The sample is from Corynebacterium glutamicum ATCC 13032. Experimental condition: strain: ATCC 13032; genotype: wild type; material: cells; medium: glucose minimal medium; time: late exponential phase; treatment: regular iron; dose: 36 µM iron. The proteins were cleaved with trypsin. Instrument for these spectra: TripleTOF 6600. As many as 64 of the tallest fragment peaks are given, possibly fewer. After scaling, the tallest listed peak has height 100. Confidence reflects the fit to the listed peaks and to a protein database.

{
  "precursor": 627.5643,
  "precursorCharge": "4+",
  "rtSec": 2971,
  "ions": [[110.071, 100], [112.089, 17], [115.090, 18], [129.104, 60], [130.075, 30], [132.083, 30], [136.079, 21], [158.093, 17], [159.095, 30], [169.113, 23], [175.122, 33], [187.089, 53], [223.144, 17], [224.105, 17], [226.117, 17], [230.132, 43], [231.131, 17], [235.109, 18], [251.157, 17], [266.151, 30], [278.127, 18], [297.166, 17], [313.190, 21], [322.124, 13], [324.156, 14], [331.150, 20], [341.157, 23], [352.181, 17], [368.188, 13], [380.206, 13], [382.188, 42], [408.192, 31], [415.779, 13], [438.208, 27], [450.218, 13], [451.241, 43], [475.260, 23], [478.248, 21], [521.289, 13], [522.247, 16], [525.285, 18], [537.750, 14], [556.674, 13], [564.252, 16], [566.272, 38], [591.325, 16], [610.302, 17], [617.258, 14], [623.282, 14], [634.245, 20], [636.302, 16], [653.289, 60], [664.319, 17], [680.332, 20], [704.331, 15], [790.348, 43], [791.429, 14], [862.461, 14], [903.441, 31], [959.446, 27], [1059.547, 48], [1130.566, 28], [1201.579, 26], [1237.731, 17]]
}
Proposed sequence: AWTIHKGDTAPQAAGVIHSDFER
Conf.: probable, 90%
Modified residues: none; Molecular formula: C111H167N33O34; Calculated mass: 2506.2353 Da; Error: -2.9 ppm; Explained intensity: 30%; Bonds covered: 7 of 22; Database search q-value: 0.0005; Protein match: Ribosome-binding ATPase YchF (ychF, Q8NRL6); Position in protein: 290-312; Protein's organism: Corynebacterium glutamicum; Order not shown by the fragments: A1-Q12, A14-V16, S19-D20, F21-E22
Annotated peaks: immonium H (110.071), y1-NH3 (158.093), y1 (175.122), y3++ (226.117), a2 (230.132), b3-H2O (341.157), int(HKGD) (438.208), y5 (653.289), b13-H2O++ (680.332), y6 (790.348), y7 (903.441), y10 (1130.566), y11 (1201.579)